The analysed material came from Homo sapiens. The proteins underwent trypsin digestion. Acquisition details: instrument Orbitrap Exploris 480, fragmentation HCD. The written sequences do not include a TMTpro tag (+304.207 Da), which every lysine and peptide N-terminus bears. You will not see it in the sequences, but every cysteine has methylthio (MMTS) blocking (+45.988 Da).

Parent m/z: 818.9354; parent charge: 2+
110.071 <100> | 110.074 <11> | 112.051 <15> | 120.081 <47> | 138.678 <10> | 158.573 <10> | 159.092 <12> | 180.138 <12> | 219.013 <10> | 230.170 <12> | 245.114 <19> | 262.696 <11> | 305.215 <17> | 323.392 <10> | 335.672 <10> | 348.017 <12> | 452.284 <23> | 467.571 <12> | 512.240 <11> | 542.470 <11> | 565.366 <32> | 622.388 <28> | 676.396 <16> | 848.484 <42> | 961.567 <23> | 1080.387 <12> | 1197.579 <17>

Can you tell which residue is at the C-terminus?
Glutamate [E].

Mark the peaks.
245.11 (y2 +PE); 452.28 (b1 +F); 565.37 (b2 +L); 622.39 (b3 +G); 848.48 (b5 +PE); 961.57 (b6 +I); 110.07 (immonium H); 120.08 (immonium F); 305.22 (whole tag)

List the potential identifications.
FLGPEIFFHPE
Confidence: very strong, 99%
Other possibilities: none